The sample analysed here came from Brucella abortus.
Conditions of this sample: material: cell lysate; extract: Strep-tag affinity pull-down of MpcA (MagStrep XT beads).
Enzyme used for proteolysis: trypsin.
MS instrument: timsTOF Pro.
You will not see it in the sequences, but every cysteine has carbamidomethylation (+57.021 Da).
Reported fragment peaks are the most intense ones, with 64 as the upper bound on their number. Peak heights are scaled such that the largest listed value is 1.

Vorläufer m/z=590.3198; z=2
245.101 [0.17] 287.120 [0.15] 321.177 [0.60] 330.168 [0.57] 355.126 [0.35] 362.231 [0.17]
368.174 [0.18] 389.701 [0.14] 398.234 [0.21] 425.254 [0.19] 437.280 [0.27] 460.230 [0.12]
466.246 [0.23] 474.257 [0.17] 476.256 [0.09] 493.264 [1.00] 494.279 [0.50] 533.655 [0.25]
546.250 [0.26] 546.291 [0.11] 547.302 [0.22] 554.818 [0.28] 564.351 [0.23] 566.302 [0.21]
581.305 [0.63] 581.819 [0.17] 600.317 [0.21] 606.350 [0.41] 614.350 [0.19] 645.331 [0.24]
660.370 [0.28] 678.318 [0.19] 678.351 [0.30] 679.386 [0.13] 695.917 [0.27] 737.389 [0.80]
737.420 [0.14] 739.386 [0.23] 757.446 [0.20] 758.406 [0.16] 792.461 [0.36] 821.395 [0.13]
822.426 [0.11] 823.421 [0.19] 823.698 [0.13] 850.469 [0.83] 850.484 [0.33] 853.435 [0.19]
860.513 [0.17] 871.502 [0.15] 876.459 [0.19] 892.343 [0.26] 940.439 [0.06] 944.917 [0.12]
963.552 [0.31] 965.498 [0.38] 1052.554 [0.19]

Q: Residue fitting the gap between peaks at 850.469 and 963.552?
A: Subtraction gives 113.083, which matches the residue mass of leucine or isoleucine (L/I) (113.084).

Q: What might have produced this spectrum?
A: TDLLMLATSSK
Confidence: very high

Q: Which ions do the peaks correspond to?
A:
y3	321.177
y5	493.264
y6	606.350
y7	737.389
y8	850.469
y9	963.552
b3	330.168
b7	758.406
precursor-18(2+)	581.305

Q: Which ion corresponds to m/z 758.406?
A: The peak at m/z 758.406 belongs to b7, i.e. the first 7 residues (TDLLMLA), charge 1+.